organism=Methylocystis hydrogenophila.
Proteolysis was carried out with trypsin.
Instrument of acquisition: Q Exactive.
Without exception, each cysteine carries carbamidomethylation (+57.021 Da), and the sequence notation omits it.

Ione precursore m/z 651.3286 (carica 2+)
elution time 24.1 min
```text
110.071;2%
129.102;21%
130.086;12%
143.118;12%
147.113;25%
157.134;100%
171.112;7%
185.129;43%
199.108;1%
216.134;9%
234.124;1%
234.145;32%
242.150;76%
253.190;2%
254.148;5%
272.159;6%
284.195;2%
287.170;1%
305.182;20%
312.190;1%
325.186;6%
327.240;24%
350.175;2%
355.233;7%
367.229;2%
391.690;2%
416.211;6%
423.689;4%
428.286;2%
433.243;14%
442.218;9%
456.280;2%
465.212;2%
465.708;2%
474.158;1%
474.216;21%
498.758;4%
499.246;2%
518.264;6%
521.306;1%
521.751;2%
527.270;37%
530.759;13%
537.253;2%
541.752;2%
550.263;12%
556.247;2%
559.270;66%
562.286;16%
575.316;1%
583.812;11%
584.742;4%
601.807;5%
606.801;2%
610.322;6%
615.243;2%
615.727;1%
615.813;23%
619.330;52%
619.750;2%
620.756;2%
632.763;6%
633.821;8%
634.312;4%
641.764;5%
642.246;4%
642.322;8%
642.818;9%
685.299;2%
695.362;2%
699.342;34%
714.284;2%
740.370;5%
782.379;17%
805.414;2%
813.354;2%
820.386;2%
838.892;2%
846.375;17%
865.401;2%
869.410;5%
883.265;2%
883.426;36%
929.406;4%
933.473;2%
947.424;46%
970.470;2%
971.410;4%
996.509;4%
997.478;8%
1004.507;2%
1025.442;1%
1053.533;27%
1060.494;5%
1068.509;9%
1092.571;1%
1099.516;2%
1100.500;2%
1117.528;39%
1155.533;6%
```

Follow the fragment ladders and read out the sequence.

In neutral form, the 2+ precursor at m/z 651.3286 has a mass of 1300.643 Da.

y-ion ladder, read starting at the C-terminus, from H2O plus a proton (19.018):
y1 147.113: +128.095 = K
y2 234.145: +87.032 = S
y3 305.182: +71.037 = A
y4 433.243: +128.061 = Q
y5 562.286: +129.043 = E
y6 699.342: +137.056 = H
y7 846.375: +147.033 = M(+15.99)
y8 947.424: +101.049 = T
y9 1060.494: +113.070 = L/I
y10 1117.528: +57.034 = G
Whole peptide (MH+) minus the last y ion: 184.12 = a gap, perhaps A + L/I

b-ion ladder, read starting at the N-terminus, from a single proton (1.007):
b2 185.129: +184.122 = a gap, perhaps A + L/I
b3 242.150: +57.021 = G
b4 355.233: +113.083 = L/I
b5 456.280: +101.047 = T
b7 740.370: +284.090 = a gap, perhaps H + M(+15.99)
b8 869.410: +129.040 = E
b9 997.478: +128.068 = Q
b10 1068.509: +71.031 = A
b11 1155.533: +87.024 = S
From the last b ion up to MH+ less water: 128.11 = K

Putting the steps together: [184.122 Da]GLTM(+15.99)HEQASK. This is not a full sequence. L is written for L/I.

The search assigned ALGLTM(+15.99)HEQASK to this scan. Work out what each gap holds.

184.122 = AL (calculated 184.121)
Its calculated mass is 1300.645 Da, and the precursor gives 1300.643.

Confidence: very strong
Fragment matches: 110.071 H immonium, 129.102 y1-H2O, 130.086 y1-NH3, 143.118 int. LG-CO, 147.113 y1, 157.134 a2, 171.112 int. LG, 185.129 b2, 216.134 y2-H2O, 234.145 y2, 242.150 b3, 254.148 int. GLT-H2O, 272.159 int. GLT, 284.195 int. LGL, 287.170 y3-H2O, 305.182 y3, 327.240 a4, 350.175 y6++, 355.233 b4, 416.211 y4-NH3, 423.689 y7++, 428.286 a5, 433.243 y4, 442.218 y8-CH4SO++, 456.280 b5, 465.212 y8-H2O++, 465.708 y8-NH3++, 474.216 y8++, 498.758 y9-CH4SO++, 499.246 b9++, 521.751 y9-H2O++, 527.270 y10-CH4SO++, 530.759 y9++, 550.263 y10-H2O++, 559.270 y10++, 562.286 y5, 583.812 y11-CH4SO++, 606.801 y11-H2O++, 615.813 y11++, 619.330 precursor-CH4SO++, 642.322 precursor-H2O++, 642.818 precursor-NH3++, 699.342 y6, 740.370 b7, 782.379 y7-CH4SO, 846.375 y7, 869.410 b8, 883.426 y8-CH4SO, 929.406 y8-H2O, 933.473 b9-CH4SO, 947.424 y8, 996.509 y9-CH4SO, 997.478 b9, 1053.533 y10-CH4SO, 1060.494 y9, 1068.509 b10, 1099.516 y10-H2O, 1100.500 y10-NH3, 1117.528 y10, 1155.533 b11